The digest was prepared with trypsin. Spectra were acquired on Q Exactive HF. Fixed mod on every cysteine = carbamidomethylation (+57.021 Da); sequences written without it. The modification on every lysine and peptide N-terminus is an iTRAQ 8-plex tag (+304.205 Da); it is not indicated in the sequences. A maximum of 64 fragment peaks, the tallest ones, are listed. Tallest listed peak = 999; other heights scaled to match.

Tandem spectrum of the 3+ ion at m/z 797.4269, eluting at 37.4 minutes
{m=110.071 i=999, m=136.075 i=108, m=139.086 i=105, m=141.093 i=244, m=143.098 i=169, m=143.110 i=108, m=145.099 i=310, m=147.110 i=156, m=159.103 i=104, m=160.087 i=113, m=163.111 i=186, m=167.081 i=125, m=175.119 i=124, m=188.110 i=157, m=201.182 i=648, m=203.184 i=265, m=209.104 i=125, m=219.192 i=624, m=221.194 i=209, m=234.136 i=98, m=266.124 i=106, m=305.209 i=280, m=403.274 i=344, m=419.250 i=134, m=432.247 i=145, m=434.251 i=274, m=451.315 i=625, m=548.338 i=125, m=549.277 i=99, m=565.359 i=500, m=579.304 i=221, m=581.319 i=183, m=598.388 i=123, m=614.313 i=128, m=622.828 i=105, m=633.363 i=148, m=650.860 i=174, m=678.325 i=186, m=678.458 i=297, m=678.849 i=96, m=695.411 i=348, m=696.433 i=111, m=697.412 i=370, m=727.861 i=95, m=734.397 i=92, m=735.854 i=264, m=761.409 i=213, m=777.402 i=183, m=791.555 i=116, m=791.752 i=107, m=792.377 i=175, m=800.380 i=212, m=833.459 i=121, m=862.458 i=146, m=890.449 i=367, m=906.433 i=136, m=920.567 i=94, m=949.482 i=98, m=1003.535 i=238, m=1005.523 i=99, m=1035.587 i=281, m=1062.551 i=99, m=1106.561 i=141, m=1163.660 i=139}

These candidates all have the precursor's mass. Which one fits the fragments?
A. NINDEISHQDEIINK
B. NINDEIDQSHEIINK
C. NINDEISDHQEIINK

NINDEISHQDEIINK (A).

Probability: 99%
Peak annotations:
110.07 imm(H)
451.32 y1
565.36 y2
890.45 b5
1035.59 y6
305.21 whole tag
735.85 b10 2+
1003.54 b6
761.41 b4
800.38 b11 2+
650.86 y8 2+
862.46 a5
1163.66 y7
419.25 b1
614.31 b8 2+
548.34 y2-NH3
791.75 precursor-NH3 3+
920.57 y5